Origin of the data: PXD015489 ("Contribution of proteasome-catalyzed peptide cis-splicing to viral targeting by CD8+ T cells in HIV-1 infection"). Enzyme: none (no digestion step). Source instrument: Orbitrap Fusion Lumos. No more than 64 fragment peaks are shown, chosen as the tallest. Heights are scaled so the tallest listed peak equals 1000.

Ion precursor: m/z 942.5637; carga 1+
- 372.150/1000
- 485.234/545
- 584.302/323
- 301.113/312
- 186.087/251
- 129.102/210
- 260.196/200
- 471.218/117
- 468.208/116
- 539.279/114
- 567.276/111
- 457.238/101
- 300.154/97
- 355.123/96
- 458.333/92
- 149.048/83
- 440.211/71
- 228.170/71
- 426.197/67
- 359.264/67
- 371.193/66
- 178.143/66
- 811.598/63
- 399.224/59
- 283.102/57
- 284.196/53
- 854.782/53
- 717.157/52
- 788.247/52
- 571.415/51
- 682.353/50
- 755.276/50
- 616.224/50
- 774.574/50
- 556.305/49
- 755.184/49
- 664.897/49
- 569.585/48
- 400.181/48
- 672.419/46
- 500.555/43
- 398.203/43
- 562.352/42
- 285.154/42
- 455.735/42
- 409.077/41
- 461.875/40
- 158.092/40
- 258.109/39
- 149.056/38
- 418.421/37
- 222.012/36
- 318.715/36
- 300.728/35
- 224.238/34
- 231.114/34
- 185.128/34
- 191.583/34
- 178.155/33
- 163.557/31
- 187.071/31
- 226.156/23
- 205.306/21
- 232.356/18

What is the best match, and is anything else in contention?
NADAIVVKL
How sure: secure
Lower-ranked matches: -

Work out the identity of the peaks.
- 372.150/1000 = b4
- 485.234/545 = b5
- 584.302/323 = b6
- 301.113/312 = b3
- 186.087/251 = b2
- 129.102/210 = none
- 260.196/200 = y2
- 471.218/117 = none
- 468.208/116 = b5-NH3
- 539.279/114 = none
- 567.276/111 = b6-NH3
- 457.238/101 = a5
- 300.154/97 = internal DAI
- 355.123/96 = b4-NH3
- 458.333/92 = y4
- 149.048/83 = none
- 440.211/71 = none
- 228.170/71 = internal VK
- 426.197/67 = none
- 359.264/67 = y3
- 371.193/66 = internal ADAI
- 178.143/66 = none
- 811.598/63 = none
- 399.224/59 = internal DAIV
- 283.102/57 = none
- 284.196/53 = internal AIV
- 854.782/53 = none
- 717.157/52 = none
- 788.247/52 = none
- 571.415/51 = y5
- 682.353/50 = none
- 755.276/50 = none
- 616.224/50 = none
- 774.574/50 = none
- 556.305/49 = a6
- 755.184/49 = none
- 664.897/49 = none
- 569.585/48 = none
- 400.181/48 = none
- 672.419/46 = none
- 500.555/43 = none
- 398.203/43 = none
- 562.352/42 = none
- 285.154/42 = none
- 455.735/42 = none
- 409.077/41 = none
- 461.875/40 = none
- 158.092/40 = a2
- 258.109/39 = internal ADA
- 149.056/38 = none
- 418.421/37 = none
- 222.012/36 = none
- 318.715/36 = none
- 300.728/35 = none
- 224.238/34 = none
- 231.114/34 = none
- 185.128/34 = internal AI
- 191.583/34 = none
- 178.155/33 = none
- 163.557/31 = none
- 187.071/31 = internal AD
- 226.156/23 = none
- 205.306/21 = none
- 232.356/18 = none